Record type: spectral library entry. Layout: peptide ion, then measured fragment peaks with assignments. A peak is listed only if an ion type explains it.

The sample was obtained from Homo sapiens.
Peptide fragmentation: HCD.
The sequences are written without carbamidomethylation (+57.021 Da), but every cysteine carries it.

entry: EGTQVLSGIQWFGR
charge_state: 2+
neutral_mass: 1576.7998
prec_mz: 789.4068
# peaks
101.071 ... 12 imm(Q)
120.081 ... 22 imm(F)
159.077 ... 5 a2
169.060 ... 7 b2-H2O
175.119 ... 12 y1
212.103 ... 8 int. TQ-H2O
230.114 ... 12 int. TQ
232.140 ... 20 y2
269.125 ... 37 int. GTQ-H2O
270.108 ... 8 b3-H2O
287.135 ... 21 int. GTQ
379.207 ... 8 y3
398.167 ... 48 b4-H2O
497.234 ... 21 b5-H2O
565.289 ... 23 y4
693.342 ... 11 y5
863.454 ... 38 y7
950.484 ... 95 y8
1063.567 ... 100 y9
1162.633 ... 23 y10
//
Assignment confidence: 0.99

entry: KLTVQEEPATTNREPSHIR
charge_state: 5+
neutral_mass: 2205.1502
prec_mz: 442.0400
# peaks
141.103 ... 7 int. PA-CO
169.098 ... 5 int. PA
173.129 ... 3 int. TV-CO
175.120 ... 3 y1
201.124 ... 2 int. TV
231.098 ... 3 int. EE-CO
241.083 ... 11 int. EE-H2O
242.187 ... 4 b2
258.109 ... 2 int. QE
259.093 ... 6 int. EE
285.686 ... 5 b5++
305.177 ... 2 y5++
343.236 ... 7 b3
350.207 ... 4 b6++
404.215 ... 3 y10+++
427.895 ... 4 y11+++
447.749 ... 2 y7++
460.246 ... 100 y12+++
504.770 ... 2 y8++
555.296 ... 7 y9++
570.364 ... 7 b5
605.820 ... 27 y10++
609.351 ... 3 y5
641.339 ... 20 y11++
681.393 ... 2 b6-H2O
682.383 ... 3 b6-NH3
689.866 ... 9 y12++
699.408 ... 11 b6
828.447 ... 3 b7
//
Assignment confidence: 0.99